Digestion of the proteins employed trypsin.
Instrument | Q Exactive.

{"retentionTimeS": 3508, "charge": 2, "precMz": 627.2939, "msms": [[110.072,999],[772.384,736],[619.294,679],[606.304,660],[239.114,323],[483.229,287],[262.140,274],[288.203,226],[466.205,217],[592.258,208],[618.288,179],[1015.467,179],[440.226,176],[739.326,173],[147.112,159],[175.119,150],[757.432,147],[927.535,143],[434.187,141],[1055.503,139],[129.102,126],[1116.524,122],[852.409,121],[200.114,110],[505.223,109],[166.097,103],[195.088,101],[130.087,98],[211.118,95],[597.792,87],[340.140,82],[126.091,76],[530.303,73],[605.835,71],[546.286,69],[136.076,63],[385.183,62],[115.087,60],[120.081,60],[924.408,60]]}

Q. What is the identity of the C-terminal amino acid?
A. It is lysine (K).

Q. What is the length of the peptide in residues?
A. A total of 11 residues.

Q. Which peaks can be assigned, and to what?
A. 110.072: H immonium; 239.114: b2; 262.140: y2; 592.258: y6; 618.288: precursor-H2O^2+; 1015.467: y9; 739.326: y7; 147.112: y1; 434.187: y4; 129.102: y1-H2O; 1116.524: y10; 852.409: y8; 505.223: y5; 130.087: y1-NH3; 211.118: a2; 136.076: Y immonium; 120.081: F immonium

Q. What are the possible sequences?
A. HTYLFSAGDDK
Match probability: 0.99

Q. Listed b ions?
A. b2.

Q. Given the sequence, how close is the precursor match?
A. Calculation gives m/z 627.2935, hence an error of +0.7 ppm.

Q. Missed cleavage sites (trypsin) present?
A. It has none.

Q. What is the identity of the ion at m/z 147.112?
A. mz=147.112; ion=y1; description=the last residue (K), charge 1+